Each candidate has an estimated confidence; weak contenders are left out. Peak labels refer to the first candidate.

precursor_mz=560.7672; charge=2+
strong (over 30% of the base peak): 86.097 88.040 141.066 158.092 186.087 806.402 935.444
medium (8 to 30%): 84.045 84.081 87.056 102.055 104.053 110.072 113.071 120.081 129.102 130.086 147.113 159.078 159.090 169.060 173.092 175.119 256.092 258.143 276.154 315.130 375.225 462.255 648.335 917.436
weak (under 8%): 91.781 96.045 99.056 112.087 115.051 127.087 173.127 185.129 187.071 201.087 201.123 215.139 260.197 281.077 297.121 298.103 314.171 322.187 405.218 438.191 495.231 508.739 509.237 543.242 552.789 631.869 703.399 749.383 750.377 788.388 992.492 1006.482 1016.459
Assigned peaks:
| m/z | ion |
|---|---|
| 84.045 | immonium E-H2O |
| 84.081 | immonium K-NH3 |
| 87.056 | a1 |
| 102.055 | immonium E |
| 129.102 | y1-H2O |
| 130.086 | y1-NH3 |
| 147.113 | y1 |
| 158.092 | a2 |
| 159.090 | immonium W |
| 169.060 | b2-NH3 |
| 173.092 | internal AE-CO |
| 186.087 | b2 |
| 187.071 | internal EG |
| 201.087 | internal AE |
| 258.143 | y2-H2O |
| 276.154 | y2 |
| 297.121 | b3-H2O |
| 298.103 | b3-NH3 |
| 315.130 | b3 |
| 375.225 | y3 |
| 462.255 | y4 |
| 495.231 | y9-NH3^2 |
| 648.335 | y5 |
| 749.383 | y6 |
| 788.388 | y7-H2O |
| 806.402 | y7 |
| 917.436 | y8-H2O |
| 935.444 | y8 |
| 1006.482 | y9 |
Shortlist:
- NAEGTWSVEK, 99%
Molecular formula: C48H73N13O18 | Theoretical neutral mass: 1119.5197 Da | Mass error: +0.2 ppm | Backbone bonds with an ion: 9 of 9 | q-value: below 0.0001 | Species: Mus musculus | Precursor neutral mass: 1119.520 Da

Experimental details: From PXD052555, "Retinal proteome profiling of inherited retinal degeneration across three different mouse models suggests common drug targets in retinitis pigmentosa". Taxon: Mus musculus. Sample conditions: material: retina; genotype: wild type; health: healthy; time: postnatal day 38; setting: dark rearing to postnatal day 28, then cyclic light rearing for 9 days; sex: female. Proteins were cut into peptides with trypsin. Mass spectrometer Q Exactive, fragmentation HCD.